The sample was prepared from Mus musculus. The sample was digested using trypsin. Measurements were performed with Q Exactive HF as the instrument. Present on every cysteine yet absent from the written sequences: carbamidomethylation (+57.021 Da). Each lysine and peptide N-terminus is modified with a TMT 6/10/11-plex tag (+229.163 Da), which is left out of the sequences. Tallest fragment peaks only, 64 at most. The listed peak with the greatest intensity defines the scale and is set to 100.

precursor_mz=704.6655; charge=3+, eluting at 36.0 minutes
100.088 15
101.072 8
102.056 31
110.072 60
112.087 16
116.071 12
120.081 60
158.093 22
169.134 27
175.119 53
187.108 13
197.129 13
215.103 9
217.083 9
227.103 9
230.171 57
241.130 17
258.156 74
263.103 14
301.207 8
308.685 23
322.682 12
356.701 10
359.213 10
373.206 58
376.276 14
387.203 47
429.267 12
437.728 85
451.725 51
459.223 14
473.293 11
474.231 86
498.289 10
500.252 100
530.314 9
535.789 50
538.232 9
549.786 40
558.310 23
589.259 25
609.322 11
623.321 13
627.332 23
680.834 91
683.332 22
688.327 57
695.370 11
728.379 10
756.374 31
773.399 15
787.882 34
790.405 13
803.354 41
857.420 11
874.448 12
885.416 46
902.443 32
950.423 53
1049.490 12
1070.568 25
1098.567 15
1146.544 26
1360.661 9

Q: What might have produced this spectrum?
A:
1) EREEEPVFDVDSEM[Oxidation]R [99%]

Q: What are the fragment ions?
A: immonium E = 102.06; immonium R-17 = 112.09; immonium F = 120.08; y1-17 = 158.09; internal-PV-28 = 169.13; y1 = 175.12; internal-DV-28 = 187.11; internal-PV = 197.13; internal-DV = 215.10; internal-SE = 217.08; internal-EP = 227.10; whole tag = 230.17; y2-64 = 258.16; internal-FD = 263.10; b3^2 = 322.68; b1 = 359.21; b4^2 = 387.20; b5^2 = 451.73; internal-PVFD = 459.22; y4-64 = 474.23; b2-17 = 498.29; b6^2 = 500.25; y4 = 538.23; b7^2 = 549.79; y5-64 = 589.26; b8^2 = 623.32; b3-17 = 627.33; b9^2 = 680.83; prec-64^3 = 683.33; y6-64 = 688.33; b4-17 = 756.37; b4 = 773.40; b11^2 = 787.88; y7-64 = 803.35; a5 = 874.45; b5-17 = 885.42; b5 = 902.44; y8-64 = 950.42; y9-64 = 1049.49; a7 = 1070.57; b7 = 1098.57; y10-64 = 1146.54; b9 = 1360.66

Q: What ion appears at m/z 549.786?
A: m/z 549.786 is due to b7^2, that is, the first 7 residues (EREEEPV), charge 2+.

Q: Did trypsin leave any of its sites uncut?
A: Count: 1. Location: after R2.